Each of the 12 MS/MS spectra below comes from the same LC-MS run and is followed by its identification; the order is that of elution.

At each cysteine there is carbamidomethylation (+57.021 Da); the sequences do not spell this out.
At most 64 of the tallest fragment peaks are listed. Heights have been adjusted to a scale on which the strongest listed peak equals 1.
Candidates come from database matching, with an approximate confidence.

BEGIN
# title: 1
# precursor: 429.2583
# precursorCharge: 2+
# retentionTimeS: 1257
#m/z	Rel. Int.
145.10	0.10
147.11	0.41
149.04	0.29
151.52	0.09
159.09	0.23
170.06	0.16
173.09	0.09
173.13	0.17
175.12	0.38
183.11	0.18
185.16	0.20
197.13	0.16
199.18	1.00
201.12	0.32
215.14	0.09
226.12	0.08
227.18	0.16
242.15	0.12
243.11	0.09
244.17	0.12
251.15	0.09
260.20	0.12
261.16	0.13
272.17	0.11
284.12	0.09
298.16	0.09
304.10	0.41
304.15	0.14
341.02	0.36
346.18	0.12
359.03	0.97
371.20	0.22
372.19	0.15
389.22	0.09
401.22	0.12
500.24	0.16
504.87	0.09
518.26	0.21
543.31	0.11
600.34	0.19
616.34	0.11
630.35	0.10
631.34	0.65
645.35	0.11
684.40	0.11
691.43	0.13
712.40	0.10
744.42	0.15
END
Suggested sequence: LLIEQNK, probability 99%
Mods: none | Formula: C38H68N10O12
Assigned peaks:
a2: 199.18
y5: 631.34
y1: 147.11
y3-18: 371.20
y4: 518.26
y4-18: 500.24
b2: 227.18
y3-17: 372.19
y6: 744.42
y2: 261.16
y3: 389.22

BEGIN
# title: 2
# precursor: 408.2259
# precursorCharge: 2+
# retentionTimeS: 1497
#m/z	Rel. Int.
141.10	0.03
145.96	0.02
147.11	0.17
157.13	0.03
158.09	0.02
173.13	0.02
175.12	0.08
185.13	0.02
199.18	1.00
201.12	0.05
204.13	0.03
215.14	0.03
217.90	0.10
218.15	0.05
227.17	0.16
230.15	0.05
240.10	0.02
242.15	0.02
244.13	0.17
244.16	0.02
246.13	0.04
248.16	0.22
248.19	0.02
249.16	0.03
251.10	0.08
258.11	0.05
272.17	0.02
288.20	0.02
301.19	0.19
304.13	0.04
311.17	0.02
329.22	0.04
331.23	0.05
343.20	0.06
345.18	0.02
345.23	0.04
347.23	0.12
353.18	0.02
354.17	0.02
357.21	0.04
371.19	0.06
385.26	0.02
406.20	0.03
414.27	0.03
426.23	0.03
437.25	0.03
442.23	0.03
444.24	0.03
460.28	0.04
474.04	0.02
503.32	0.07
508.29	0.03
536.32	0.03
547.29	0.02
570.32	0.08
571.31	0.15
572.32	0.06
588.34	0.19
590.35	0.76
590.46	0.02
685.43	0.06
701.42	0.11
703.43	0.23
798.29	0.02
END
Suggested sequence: IQCLPGK, probability 90%
Mods: only the fixed ones | Formula: C35H62N10O10S
Assigned peaks:
y3: 301.19
y1: 147.11
y2: 204.13
y4: 414.27
b2: 242.15

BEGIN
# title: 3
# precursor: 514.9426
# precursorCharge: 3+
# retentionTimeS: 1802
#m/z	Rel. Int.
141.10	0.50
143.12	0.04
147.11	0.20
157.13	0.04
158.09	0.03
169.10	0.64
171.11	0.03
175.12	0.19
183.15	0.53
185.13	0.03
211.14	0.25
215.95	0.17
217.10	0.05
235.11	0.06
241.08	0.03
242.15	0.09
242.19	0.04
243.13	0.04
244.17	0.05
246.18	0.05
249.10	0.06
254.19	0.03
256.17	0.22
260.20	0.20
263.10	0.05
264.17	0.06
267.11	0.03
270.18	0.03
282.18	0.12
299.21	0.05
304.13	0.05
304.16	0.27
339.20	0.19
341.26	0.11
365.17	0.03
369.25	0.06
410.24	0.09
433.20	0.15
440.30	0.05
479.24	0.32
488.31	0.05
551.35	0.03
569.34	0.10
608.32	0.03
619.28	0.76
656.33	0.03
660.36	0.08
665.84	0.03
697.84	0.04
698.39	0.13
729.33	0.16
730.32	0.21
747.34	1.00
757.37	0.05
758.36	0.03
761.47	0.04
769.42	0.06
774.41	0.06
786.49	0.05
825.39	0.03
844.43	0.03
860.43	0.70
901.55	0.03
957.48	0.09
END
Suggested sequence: VRALEEANGDLEVK, probability 90%
Mods: none | Formula: C65H111N19O24
Assigned peaks:
y1: 147.11
b6: 698.39
b5: 569.34
y6: 660.36
y7: 774.41
b7: 769.42
b4: 440.30
y7-17: 757.37
y4: 488.31
y2: 246.18
Probable second peptide in the scan: APIQWEER (2+, m/z 514.76): b2 169.10, y1 175.12, b3 282.18, y2 304.16, b4 410.24, y3 433.20, y4 619.28, y5 747.34, y6 860.43, y7 957.48

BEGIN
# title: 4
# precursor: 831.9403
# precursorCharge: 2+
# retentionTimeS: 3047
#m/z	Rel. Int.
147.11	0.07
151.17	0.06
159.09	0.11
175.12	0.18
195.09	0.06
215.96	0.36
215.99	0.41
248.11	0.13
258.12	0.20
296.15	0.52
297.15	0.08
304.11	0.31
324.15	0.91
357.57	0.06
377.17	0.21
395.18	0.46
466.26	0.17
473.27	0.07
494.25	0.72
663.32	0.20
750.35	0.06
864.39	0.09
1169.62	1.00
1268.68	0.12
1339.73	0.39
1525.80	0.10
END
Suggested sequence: HWAVPVTQQLNVDR, probability 90%
Mods: none | Formula: C74H115N23O21
Assigned peaks:
y10: 1169.62
b2: 324.15
b4: 494.25
a2: 296.15
b3: 395.18
y12: 1339.73
b3-18: 377.17
int WA: 258.12
y1: 175.12
a4: 466.26
y11: 1268.68
imm(W): 159.09
y13: 1525.80

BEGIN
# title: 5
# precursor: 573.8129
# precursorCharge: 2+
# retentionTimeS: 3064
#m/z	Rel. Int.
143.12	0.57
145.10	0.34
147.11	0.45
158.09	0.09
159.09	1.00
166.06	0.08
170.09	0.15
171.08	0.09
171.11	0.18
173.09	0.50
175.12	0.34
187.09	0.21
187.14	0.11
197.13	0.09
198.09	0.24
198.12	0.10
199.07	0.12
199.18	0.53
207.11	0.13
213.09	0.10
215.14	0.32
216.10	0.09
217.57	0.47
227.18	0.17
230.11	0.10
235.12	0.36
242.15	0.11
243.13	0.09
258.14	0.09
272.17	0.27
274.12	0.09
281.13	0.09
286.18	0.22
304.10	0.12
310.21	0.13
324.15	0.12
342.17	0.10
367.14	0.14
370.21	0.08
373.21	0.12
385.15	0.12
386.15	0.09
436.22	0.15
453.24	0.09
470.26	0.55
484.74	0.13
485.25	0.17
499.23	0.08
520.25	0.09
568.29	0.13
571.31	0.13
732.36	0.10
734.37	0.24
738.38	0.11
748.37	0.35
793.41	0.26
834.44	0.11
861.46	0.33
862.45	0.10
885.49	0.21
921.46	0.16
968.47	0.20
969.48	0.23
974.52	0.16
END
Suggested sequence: TALIDINCVK, probability 99%
Mods: only the fixed ones | Formula: C49H87N13O16S
Assigned peaks:
b2: 173.09
y1: 147.11
y6: 748.37
a2: 145.10
y7: 861.46
b3: 286.18
y8: 974.52
y4: 520.25
Probable second peptide in the scan: QSWLAYPHYTPPEK (3+, m/z 572.95): b2 216.10, y3 373.21, y4 470.26, y5 571.31, y6 734.37

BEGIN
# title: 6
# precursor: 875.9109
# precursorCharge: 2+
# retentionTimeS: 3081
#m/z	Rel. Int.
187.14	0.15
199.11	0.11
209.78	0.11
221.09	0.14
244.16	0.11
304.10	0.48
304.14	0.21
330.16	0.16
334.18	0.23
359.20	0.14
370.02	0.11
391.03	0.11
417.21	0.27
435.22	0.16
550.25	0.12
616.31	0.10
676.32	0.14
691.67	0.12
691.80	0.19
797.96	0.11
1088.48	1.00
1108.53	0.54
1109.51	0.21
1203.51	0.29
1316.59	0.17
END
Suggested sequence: YGLTLDPEADSETPSR, probability 90%
Mods: none | Formula: C74H115N19O30
Assigned peaks:
y10: 1088.48
y11: 1203.51
b4-18: 417.21
b3: 334.18
y12: 1316.59
b4: 435.22
int TLD: 330.16
y3: 359.20
y6: 676.32
b2: 221.09
int TP: 199.11

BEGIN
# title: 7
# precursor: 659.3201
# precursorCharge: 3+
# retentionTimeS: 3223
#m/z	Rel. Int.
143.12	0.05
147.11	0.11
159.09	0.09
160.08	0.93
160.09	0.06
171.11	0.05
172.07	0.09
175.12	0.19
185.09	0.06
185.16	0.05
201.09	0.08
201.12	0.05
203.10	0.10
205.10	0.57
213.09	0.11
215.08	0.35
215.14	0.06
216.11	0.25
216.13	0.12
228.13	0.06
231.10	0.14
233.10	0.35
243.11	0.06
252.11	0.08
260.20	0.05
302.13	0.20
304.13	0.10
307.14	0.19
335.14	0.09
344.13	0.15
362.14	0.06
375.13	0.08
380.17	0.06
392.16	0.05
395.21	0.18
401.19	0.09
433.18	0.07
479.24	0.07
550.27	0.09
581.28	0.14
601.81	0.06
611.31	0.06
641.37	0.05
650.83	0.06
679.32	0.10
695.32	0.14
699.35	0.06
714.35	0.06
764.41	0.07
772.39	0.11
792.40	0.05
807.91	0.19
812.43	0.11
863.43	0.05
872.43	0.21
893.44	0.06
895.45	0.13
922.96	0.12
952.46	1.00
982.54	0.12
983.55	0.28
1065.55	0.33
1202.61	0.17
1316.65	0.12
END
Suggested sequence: MTEAVQNHIGSLNWGYR, probability 99%
Mods: none | Formula: C86H130N26O26S
Assigned peaks:
y8: 952.46
a2: 205.10
b2: 233.10
b2-18: 215.08
y9: 1065.55
y15^2+: 872.43
int TEA: 302.13
y14^2+: 807.91
y1: 175.12
y3: 395.21
y10: 1202.61
b3-18: 344.13
y4: 581.28
int TE: 231.10
y5: 695.32
y7: 895.45
y16^2+: 922.96
y11: 1316.65
int TE-18: 213.09
y13^2+: 772.39
int TE-28: 203.10
imm(W): 159.09
int NH: 252.11
int EA: 201.09
int VQNH: 479.24
b4: 433.18
y10^2+: 601.81
int QNH: 380.17
int QN: 243.11
b3: 362.14
y12-17^2+: 714.35
int VQ: 228.13
int SL: 201.12
int AV-28: 143.12
int AV: 171.11
y15-18^2+: 863.43

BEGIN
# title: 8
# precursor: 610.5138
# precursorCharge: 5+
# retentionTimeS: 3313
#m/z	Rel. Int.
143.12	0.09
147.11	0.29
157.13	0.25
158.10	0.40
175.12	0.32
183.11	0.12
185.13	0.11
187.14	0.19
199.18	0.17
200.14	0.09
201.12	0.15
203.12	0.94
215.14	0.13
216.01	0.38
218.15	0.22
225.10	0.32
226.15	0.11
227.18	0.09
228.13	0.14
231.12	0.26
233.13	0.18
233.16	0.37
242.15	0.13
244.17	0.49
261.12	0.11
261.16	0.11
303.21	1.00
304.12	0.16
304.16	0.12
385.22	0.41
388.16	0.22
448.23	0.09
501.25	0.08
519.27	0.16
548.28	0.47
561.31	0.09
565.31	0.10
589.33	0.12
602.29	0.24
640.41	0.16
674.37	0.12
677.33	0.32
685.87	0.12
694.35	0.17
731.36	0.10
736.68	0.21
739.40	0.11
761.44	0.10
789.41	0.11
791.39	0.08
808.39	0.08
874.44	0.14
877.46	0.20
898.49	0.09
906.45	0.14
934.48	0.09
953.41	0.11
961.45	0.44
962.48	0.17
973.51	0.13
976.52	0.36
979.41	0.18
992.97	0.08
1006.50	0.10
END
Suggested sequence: RLDYESQTAHHDLLTEQIHSLTIEAK, probability 90%
Mods: none | Formula: C132H210N38O45
Assigned peaks:
b4: 548.28
b3: 385.22
b5: 677.33
y1: 147.11
y2: 218.15
y2-17: 201.12
y7: 761.44
y2-18: 200.14
y10-18^2+: 561.31
y8: 898.49

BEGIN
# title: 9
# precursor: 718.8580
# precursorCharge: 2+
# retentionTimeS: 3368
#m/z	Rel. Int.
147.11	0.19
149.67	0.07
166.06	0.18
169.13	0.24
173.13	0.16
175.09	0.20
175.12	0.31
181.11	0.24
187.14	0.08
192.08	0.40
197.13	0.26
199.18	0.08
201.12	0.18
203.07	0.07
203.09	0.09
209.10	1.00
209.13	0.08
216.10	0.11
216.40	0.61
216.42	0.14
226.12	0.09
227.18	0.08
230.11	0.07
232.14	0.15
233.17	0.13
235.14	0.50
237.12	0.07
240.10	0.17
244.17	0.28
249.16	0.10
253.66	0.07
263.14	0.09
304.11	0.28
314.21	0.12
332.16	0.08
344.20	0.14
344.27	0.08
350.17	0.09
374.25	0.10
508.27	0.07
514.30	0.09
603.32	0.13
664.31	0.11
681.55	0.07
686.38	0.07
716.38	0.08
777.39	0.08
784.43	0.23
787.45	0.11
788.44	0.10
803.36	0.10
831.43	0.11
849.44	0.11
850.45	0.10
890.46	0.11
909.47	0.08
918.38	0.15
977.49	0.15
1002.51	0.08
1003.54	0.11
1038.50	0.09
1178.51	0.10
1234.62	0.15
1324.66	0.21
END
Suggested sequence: MASGLQYLEEAPK, probability 90%
Mods: none | Formula: C63H101N15O21S
Assigned peaks:
y2: 244.17
a2: 175.09
y1: 147.11
y8: 977.49
y7-18: 831.43
y7: 849.44
b2: 203.09
y6: 686.38

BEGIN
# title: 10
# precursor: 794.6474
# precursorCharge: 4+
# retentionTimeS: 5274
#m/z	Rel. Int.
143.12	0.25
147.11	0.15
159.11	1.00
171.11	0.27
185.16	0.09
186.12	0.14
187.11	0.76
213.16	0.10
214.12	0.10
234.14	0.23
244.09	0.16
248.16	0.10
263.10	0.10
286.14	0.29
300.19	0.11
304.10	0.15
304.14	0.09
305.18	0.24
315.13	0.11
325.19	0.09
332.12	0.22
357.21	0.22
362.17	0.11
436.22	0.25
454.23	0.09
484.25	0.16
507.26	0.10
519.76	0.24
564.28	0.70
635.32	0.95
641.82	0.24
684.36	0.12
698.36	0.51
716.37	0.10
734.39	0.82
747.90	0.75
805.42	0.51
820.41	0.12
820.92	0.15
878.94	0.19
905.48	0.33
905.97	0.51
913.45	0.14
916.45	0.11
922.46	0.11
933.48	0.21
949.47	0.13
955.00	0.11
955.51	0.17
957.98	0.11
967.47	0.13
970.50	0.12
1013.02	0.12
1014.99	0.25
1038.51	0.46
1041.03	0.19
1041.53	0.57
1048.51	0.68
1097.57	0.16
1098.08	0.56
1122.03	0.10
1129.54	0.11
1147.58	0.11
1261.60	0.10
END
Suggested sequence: RVSMELGGHAPFIVFDSANVDQAVAGAMASK, probability 99%
Mods: none | Formula: C138H219N39O43S2
Assigned peaks:
int VS-28: 159.11
y7: 635.32
y8: 734.39
int VS: 187.11
b14^2+: 747.90
y6: 564.28
y11: 1048.51
b13^2+: 698.36
y9: 805.42
b10: 1038.51
int LG: 171.11
b19^2+: 1014.99
int LG-28: 143.12
y4: 436.22
b10^2+: 519.76
b12^2+: 641.82
y3: 305.18
y2: 234.14
y10: 933.48
b16^2+: 878.94
int DQ: 244.09
b9^2+: 484.25
y1: 147.11
int NV-28: 186.12
b17-18^2+: 913.45
b9-18: 949.47
b9: 967.47
b17^2+: 922.46
int VFD: 362.17
y10-17: 916.45
b18^2+: 957.98
int DQA: 315.13
y12: 1147.58
b6: 716.37
y5: 507.26
y13: 1261.60
int IV: 213.16
int FD: 263.10
int NV: 214.12
int IV-28: 185.16

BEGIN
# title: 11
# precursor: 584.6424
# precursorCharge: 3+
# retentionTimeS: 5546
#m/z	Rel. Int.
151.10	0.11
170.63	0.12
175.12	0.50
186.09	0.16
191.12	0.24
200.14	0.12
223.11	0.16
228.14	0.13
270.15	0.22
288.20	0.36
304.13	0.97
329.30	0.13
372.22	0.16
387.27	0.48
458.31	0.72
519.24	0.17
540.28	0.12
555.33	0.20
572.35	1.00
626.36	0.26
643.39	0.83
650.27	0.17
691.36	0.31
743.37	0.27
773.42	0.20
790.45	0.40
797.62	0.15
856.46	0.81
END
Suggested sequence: (ac)-FPAM(ox)SLSGLFANAVLR, probability 90%
Mods: acetylation on the N-terminus and oxidation on M4 | Formula: C80H126N20O22S
Assigned peaks:
y5: 572.35
y6: 643.39
y4: 458.31
y1: 175.12
y3: 387.27
y7: 790.45
y2: 288.20
y6-17: 626.36
y5-17: 555.33
y7-17: 773.42
int AN: 186.09

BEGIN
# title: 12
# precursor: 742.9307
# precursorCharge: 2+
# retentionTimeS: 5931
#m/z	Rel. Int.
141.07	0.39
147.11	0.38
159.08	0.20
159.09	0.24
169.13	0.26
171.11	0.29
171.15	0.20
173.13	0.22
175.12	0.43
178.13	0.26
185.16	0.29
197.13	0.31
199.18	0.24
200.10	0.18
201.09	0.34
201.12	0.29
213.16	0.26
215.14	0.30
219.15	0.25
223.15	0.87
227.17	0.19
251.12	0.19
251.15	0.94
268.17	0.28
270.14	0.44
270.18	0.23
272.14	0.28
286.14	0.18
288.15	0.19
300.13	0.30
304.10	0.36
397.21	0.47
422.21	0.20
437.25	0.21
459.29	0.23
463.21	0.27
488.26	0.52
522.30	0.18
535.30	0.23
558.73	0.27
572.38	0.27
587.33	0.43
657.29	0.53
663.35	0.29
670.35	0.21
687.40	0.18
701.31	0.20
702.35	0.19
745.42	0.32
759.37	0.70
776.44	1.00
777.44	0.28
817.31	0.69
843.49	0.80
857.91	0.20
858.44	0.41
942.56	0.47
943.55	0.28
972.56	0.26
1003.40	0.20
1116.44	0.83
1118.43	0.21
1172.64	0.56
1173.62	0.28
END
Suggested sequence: SLGDRIRDLAQLK, probability 90%
Mods: none | Formula: C63H113N21O20
Assigned peaks:
y7: 843.49
y1: 147.11
b2: 201.12
y5: 572.38
y4: 459.29
a2: 173.13
y6: 687.40

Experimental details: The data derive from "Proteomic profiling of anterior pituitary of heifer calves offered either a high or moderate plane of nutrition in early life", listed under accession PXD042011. This sample is of Bos taurus origin. The study asks how an enhanced plane of nutrition in early life affects the anterior pituitary proteome of heifer calves. Calves were fed a high or moderate plane of nutrition from 3 to 21 weeks of age. Anterior pituitary tissue was then harvested for label-free proteomics. Frozen pituitary tissue was bead-homogenised and the protein extracted, then digested with the PreOmics iST kit. Label-free LC-MS/MS used an M-Class UPLC coupled to a Q Exactive HF-X in random order. Proteins were quantified with MaxQuant. The sample: material: anterior pituitary; time: 21 weeks of age. Digestion protease: trypsin. Fragmentation type: HCD.